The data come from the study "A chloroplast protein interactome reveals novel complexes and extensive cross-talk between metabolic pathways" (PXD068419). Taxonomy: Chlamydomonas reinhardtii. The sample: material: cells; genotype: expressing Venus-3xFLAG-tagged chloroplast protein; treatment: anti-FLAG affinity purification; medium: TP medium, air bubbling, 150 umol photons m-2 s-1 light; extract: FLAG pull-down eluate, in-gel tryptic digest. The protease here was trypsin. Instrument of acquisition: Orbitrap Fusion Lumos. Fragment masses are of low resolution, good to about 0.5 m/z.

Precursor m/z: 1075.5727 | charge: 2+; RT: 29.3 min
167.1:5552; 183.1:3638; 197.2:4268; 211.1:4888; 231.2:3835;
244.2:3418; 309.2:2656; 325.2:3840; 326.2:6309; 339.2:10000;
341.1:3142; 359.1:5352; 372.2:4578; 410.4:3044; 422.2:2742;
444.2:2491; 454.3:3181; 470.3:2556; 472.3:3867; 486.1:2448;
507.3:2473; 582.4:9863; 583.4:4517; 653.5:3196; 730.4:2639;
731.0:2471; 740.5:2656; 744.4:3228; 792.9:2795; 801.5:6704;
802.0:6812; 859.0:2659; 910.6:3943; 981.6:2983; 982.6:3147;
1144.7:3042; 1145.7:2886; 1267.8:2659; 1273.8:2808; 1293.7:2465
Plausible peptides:
1) ITEAGIEYEYAGLSAPIKPK	secure
Matched intensity: 39%; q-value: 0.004
Matched peaks:
- 244.2: y2
- 372.2: y3
- 582.4: y5
- 653.5: y6
- 740.5: y7
- 910.6: y9
- 981.6: y10
- 1144.7: y11
- 1273.8: y12
- 472.3: b5
- 197.2: b2-H2O
- 326.2: b3-H2O
- 454.3: b5-H2O
- 444.2: a5
- 583.4: y5 M+1